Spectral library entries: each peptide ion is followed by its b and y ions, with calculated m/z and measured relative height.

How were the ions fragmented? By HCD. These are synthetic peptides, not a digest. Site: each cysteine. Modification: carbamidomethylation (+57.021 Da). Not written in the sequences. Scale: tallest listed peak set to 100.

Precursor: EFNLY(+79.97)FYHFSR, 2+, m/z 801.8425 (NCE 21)
(175.119 7) (y1)
(262.151 18) (y2)
(277.118 10) (b2)
(391.161 34) (b3)
(409.219 37) (y3)
(504.245 16) (b4)
(546.278 37) (y4)
(550.224 3) (y7^2)
(606.766 18) (y8^2)
(663.787 100) (y9^2)
(709.342 28) (y5)
(737.321 23) (y10^2)
(747.275 18) (b5)
(856.410 50) (y6)
(894.343 10) (b6)
(1057.407 13) (b7)
(1099.440 79) (y7)
(1194.466 20) (b8)
(1212.524 23) (y8)
(1326.567 13) (y9)
(1341.534 6) (b9)
(1428.566 6) (b10)

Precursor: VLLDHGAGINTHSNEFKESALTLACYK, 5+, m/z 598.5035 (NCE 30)
(147.113 12) (y1)
(213.160 30) (b2)
(310.176 21) (y2)
(470.207 34) (y3)
(541.244 85) (y4)
(633.309 17) (y16^3)
(642.337 6) (y11^2)
(654.328 65) (y5)
(707.684 5) (b20^3)
(715.871 8) (y12^2)
(755.376 100) (y6)
(763.410 3) (b8)
(779.884 9) (b15^2)
(780.392 10) (y13^2)
(785.386 5) (y21^3)
(804.393 23) (y22^3)
(837.414 7) (y14^2)
(850.080 3) (y23^3)
(853.418 14) (b16^2)
(868.460 42) (y7)
(880.930 18) (y15^2)
(888.422 5) (y24^3)
(939.497 18) (y8)
(949.459 7) (y16^2)
(1026.529 28) (y9)
(1155.571 14) (y10)

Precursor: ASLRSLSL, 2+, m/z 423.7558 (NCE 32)
(132.102 100) (y1)
(159.076 18) (b2)
(219.134 78) (y2)
(258.150 5) (b5^2)
(358.208 4) (b7^2)
(428.262 22) (b4)
(515.294 44) (b5)
(575.351 34) (y5)
(628.378 73) (b6)
(688.435 86) (y6)
(715.410 85) (b7)
(775.467 65) (y7)

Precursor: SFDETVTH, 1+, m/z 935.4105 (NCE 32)
(156.077 74) (y1)
(235.108 13) (b2)
(257.124 100) (y2)
(350.135 28) (b3)
(356.193 26) (y3)
(457.241 15) (y4)
(479.177 18) (b4)
(580.225 22) (b5)
(586.283 13) (y5)
(679.293 5) (b6)
(701.310 7) (y6)
(780.341 9) (b7)

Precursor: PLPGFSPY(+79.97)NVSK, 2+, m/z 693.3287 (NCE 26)
(211.144 6) (b2)
(234.145 1) (y2)
(512.287 1) (b5)
(588.260 100) (y10^2)
(644.802 4) (y11^2)
(787.339 5) (y6)
(874.371 5) (y7)
(1021.439 1) (y8)
(1078.460 2) (y9)
(1175.513 11) (y10)

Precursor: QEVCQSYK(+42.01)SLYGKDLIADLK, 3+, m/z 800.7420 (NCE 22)
(147.113 5) (y1)
(258.108 24) (b2)
(260.197 26) (y2)
(357.177 16) (b3)
(446.261 3) (y4)
(486.790 13) (y9^2)
(517.208 4) (b4)
(568.322 14) (y10^2)
(668.380 22) (y12^2)
(753.432 25) (y13^2)
(834.964 31) (y14^2)
(878.480 100) (y15^2)
(942.509 79) (y16^2)
(972.572 5) (y9)
(1022.525 91) (y17^2)
(1071.015 20) (b18^2)
(1072.059 81) (y18^2)
(1136.580 4) (y19^2)

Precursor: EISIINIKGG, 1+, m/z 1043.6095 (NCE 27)
(261.156 24) (y3)
(330.166 27) (b3)
(374.240 15) (y4)
(443.250 57) (b4)
(488.283 59) (y5)
(556.334 30) (b5)
(601.367 33) (y6)
(670.377 88) (b6)
(783.461 100) (b7)
(801.483 23) (y8)
(968.578 38) (b9)

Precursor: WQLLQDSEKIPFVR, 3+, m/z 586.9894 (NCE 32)
(175.119 16) (y1)
(259.658 6) (y4^2)
(274.187 3) (y2)
(315.145 22) (b2)
(380.247 1) (y6^2)
(421.256 4) (y3)
(428.229 5) (b3)
(488.285 6) (y8^2)
(518.309 100) (y4)
(545.798 5) (y9^2)
(609.828 14) (y10^2)
(631.393 19) (y5)
(666.370 24) (y11^2)
(669.372 2) (b5)
(722.912 38) (y12^2)
(759.488 12) (y6)
(784.399 2) (b6)
(786.941 7) (y13^2)
(888.530 5) (y7)
(975.562 9) (y8)
(1090.589 12) (y9)
(1218.648 5) (y10)
(1331.732 1) (y11)

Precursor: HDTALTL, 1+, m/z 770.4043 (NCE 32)
(233.150 6) (y2)
(253.093 100) (b2)
(346.234 1) (y3)
(354.141 41) (b3)
(425.178 76) (b4)
(518.318 2) (y5)
(538.262 65) (b5)
(639.310 19) (b6)

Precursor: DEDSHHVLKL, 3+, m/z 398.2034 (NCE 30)
(132.102 70) (y1)
(187.144 5) (y3^2)
(245.077 45) (b2)
(260.197 100) (y2)
(305.208 24) (y5^2)
(360.104 5) (b3)
(373.281 27) (y3)
(373.737 28) (y6^2)
(417.253 57) (y7^2)
(472.349 20) (y4)
(474.767 87) (y8^2)
(539.288 13) (y9^2)
(609.408 24) (y5)
(721.254 10) (b6)
(820.322 7) (b7)

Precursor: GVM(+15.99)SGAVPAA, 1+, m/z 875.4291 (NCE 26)
(258.145 14) (y3)
(304.133 11) (b3)
(357.213 12) (y4)
(391.165 3) (b4)
(448.186 4) (b5)
(519.223 69) (b6)
(618.292 100) (b7)
(715.344 3) (b8)
(786.381 5) (b9)

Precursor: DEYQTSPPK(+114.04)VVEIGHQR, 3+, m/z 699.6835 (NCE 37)
(175.119 9) (y1)
(245.077 34) (b2)
(303.178 5) (y2)
(370.196 1) (y6^2)
(408.140 6) (b3)
(440.236 5) (y3)
(497.258 27) (y4)
(590.333 5) (y9^2)
(610.342 26) (y5)
(637.246 1) (b5)
(638.860 41) (y10^2)
(687.386 100) (y11^2)
(730.902 2) (y12^2)
(739.385 29) (y6)
(781.426 1) (y13^2)
(838.453 38) (y7)
(937.521 32) (y8)
(1179.659 7) (y9)
(1276.712 26) (y10)
(1373.765 9) (y11)
(1460.797 1) (y12)

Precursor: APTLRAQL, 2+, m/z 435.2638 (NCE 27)
(132.102 5) (y1)
(169.097 14) (b2)
(270.145 3) (b3)
(369.716 3) (b7^2)
(399.745 100) (y7^2)
(487.299 9) (y4)
(539.330 4) (b5)
(600.383 25) (y5)
(610.367 2) (b6)
(701.430 75) (y6)
(738.426 5) (b7)
(798.483 13) (y7)